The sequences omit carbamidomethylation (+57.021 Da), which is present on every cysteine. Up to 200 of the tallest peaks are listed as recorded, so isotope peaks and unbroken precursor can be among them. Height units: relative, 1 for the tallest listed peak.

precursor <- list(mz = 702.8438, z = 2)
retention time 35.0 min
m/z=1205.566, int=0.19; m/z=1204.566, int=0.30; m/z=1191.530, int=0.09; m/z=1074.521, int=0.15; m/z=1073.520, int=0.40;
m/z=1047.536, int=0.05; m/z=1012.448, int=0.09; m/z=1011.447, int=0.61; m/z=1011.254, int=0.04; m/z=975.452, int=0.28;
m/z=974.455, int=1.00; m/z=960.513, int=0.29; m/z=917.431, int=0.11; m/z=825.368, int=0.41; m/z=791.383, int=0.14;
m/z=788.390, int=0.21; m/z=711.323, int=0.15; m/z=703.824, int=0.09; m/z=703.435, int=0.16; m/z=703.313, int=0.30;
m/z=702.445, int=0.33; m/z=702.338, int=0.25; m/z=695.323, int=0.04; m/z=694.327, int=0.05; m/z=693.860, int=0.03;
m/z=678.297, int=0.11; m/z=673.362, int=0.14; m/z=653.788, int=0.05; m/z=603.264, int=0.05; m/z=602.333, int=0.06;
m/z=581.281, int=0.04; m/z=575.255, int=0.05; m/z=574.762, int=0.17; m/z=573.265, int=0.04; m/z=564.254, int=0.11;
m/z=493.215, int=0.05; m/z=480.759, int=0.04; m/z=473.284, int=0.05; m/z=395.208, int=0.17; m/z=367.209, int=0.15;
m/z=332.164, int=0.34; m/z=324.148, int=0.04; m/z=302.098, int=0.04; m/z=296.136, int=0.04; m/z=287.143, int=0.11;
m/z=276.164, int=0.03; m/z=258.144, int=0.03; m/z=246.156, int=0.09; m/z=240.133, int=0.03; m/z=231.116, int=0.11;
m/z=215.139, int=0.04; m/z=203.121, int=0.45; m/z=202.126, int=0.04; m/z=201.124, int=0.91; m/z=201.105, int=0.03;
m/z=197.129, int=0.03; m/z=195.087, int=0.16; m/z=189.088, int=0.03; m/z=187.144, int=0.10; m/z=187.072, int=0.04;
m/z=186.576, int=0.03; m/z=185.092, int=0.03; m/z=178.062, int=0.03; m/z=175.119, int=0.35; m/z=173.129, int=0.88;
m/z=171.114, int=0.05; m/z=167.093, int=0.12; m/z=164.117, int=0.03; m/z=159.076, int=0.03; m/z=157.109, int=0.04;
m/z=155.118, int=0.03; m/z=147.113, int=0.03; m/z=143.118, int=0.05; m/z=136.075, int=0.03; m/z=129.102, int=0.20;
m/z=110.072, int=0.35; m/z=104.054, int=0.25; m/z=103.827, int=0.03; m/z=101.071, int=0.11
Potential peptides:
  TVMVGEDAEQVAR 0.99
Error: +1.1 ppm; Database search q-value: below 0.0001; Source protein: Serine/threonine protein kinase Pkn7 (pkn7, Q1D8A2); Organism: Myxococcus xanthus; Residues whose order the peaks leave open: T1-V2, A8-E9, Q10-V11
Labelled peaks:
- imm. Q, 101.071
- imm. M, 104.054
- internal-VA-CO, 143.118
- y(1)-H2O, 157.109
- internal-GE-CO, 159.076
- internal-VA, 171.114
- a(2), 173.129
- y(1), 175.119
- internal-GE, 187.072
- b(2), 201.124
- b(2) isotope, 202.126
- internal-VM-CO, 203.121
- internal-VM, 231.116
- y(2), 246.156
- internal-GED, 302.098
- b(3), 332.164
- y(4), 473.284
- y(6), 673.362
- precursor-NH3(2+), 694.327
- y(7), 788.390
- y(8), 917.431
- y(9), 974.455
- y(9) isotope, 975.452
- y(10), 1073.520
- y(10) isotope, 1074.521
- y(11), 1204.566
- y(11) isotope, 1205.566
Likely interfering peptide: VTGHWNFATGCR/2 at m/z 703.33, with b(3) 258.144, y(5) 564.254, b(5) 581.281, b(6) 695.323, y(6) 711.323, y(7) 825.368, y(8) 1011.447

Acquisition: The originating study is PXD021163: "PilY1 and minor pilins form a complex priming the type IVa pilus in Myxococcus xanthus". Sample organism: Myxococcus xanthus DK 1622. Recorded for this sample: strain: DK1622 derivative. The proteins had been digested by trypsin. Analysis was carried out on Q Exactive.